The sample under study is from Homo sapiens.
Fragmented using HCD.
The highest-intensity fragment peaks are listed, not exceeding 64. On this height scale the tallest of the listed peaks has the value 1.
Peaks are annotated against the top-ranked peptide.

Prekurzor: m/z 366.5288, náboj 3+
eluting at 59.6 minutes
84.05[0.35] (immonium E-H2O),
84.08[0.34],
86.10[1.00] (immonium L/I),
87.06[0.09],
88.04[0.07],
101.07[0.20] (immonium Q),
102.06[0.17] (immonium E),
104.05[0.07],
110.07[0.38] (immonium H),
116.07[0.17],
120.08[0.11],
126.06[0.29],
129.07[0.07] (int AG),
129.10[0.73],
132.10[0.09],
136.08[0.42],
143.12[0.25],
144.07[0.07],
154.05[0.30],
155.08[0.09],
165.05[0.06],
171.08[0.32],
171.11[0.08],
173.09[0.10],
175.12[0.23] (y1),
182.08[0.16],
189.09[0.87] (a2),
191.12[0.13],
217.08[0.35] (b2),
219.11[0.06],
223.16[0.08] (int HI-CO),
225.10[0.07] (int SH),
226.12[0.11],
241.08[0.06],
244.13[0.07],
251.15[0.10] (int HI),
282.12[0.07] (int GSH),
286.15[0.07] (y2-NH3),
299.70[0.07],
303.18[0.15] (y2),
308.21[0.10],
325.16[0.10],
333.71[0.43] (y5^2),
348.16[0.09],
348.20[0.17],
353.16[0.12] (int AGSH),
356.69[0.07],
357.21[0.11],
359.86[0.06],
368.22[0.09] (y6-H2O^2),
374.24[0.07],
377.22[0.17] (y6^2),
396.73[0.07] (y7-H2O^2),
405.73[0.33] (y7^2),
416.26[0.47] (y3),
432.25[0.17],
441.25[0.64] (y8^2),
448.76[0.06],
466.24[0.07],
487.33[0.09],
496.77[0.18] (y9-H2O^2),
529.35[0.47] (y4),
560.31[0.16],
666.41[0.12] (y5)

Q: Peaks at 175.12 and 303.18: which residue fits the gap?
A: Here the gap is 128.06, a match for glutamine (Q) with its residue mass of 128.06.

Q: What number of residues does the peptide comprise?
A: 10 residues long.

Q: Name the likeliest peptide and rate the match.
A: {"SEAGSHIIQR": "99%"}